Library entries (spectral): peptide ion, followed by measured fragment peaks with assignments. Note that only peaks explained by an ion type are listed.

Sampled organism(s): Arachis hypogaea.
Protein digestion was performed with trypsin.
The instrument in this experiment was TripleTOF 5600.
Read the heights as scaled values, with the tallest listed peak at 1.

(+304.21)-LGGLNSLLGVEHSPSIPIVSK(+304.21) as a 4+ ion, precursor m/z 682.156
- 110.072 (0.28) (Imm-H)
- 211.142 (0.38) (IP internal)
- 225.096 (0.18) (HS internal)
- 267.109 (0.14) (EH internal)
- 305.210 (0.31) (intact tag)
- 418.296 (0.53) (b_1)
- 451.318 (0.86) (y_1)
- 475.311 (0.12) (b_2)
- 538.341 (1.00) (y_2)
- 637.414 (0.86) (y_3)
- 645.426 (0.15) (b_4)
- 747.935 (0.14) (b_12^2+)
- 759.480 (0.13) (b_5)
- 828.487 (0.14) (b_6-H2O)
- 846.511 (0.27) (b_6)
- 847.547 (0.21) (y_5)
- 883.491 (0.33) (b_15^2+)
- 940.024 (0.17) (b_16^2+)
- 940.531 (0.25) (b_16^2+ 13C)
- 941.558 (0.15) (b_7-H2O)
- 959.588 (0.19) (b_7)
- 1072.661 (0.18) (b_8)
- 1357.805 (0.18) (b_11)
- 1563.855 (0.13) (b_13-H2O)
- 1581.876 (0.52) (b_13)
- 1747.941 (0.48) (b_15-H2O)
- 1861.030 (0.40) (b_16-H2O)
ID confidence: 0.99

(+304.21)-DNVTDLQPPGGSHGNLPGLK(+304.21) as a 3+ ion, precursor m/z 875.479
- 110.071 (0.20) (Imm-H)
- 305.212 (0.40) (intact tag)
- 420.233 (0.31) (b_1)
- 451.314 (0.63) (y_1)
- 534.292 (0.31) (b_2)
- 605.348 (0.15) (a_3)
- 633.351 (0.26) (b_3)
- 718.479 (0.76) (y_4)
- 849.437 (1.00) (b_5)
- 897.441 (0.20) (b_15^2+)
- 962.511 (0.35) (b_6)
- 1002.637 (0.25) (y_7)
- 1062.576 (0.18) (a_7)
- 1090.563 (0.35) (b_7)
- 1437.819 (0.17) (y_12)
- 1534.857 (0.56) (y_13)
ID confidence: 0.99